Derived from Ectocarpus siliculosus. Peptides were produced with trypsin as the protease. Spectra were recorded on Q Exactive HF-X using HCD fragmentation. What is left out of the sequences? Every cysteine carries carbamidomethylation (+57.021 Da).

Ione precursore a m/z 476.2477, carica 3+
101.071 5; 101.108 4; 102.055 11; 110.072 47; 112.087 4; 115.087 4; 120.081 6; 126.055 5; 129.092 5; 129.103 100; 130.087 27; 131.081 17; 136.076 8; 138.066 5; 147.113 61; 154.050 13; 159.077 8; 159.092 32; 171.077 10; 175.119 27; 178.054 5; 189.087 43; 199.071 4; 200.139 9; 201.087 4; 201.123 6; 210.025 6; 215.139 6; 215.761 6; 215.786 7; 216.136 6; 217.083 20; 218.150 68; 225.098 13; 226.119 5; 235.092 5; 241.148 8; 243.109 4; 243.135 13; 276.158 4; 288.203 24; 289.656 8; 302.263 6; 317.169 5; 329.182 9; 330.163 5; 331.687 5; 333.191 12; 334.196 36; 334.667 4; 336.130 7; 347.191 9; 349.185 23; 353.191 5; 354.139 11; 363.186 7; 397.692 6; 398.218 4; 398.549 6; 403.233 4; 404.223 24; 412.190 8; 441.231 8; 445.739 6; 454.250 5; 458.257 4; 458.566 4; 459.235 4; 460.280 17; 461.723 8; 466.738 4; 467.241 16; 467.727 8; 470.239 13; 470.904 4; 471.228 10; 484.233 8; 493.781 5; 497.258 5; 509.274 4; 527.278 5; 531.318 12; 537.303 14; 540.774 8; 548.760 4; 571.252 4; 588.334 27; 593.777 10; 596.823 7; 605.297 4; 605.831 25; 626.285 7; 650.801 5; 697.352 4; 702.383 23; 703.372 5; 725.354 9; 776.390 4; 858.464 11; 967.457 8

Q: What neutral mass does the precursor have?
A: It is 1425.721 Da, since (m/z − 1.00728) × 3 gives that value.

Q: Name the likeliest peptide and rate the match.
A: SEHSKGVNGALEAK
Estimated confidence: firm
Also possible: none in contention

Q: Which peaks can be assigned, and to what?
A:
- 101.108: K immonium
- 102.055: E immonium
- 110.072: H immonium
- 129.103: y1-H2O
- 130.087: y1-NH3
- 147.113: y1
- 189.087: a2
- 199.071: b2-H2O
- 200.139: y2-H2O
- 201.087: internal EA
- 201.123: y2-NH3
- 215.139: internal LE-CO
- 216.136: internal SK
- 217.083: b2
- 218.150: y2
- 225.098: internal HS
- 243.109: internal NGA
- 243.135: internal LE
- 329.182: y3-H2O
- 330.163: y3-NH3
- 336.130: b3-H2O
- 347.191: y3
- 353.191: internal HSK
- 354.139: b3
- 363.186: b7(2+)
- 404.223: y12(3+)
- 460.280: y4
- 470.239: precursor-H2O(3+)
- 484.233: b10(2+)
- 493.781: y10(2+)
- 531.318: y5
- 537.303: y11(2+)
- 540.774: b11(2+)
- 588.334: y6
- 596.823: y12-H2O(2+)
- 605.297: b12(2+)
- 605.831: y12(2+)
- 626.285: b6
- 702.383: y7
- 725.354: b7
- 858.464: y9
- 967.457: b10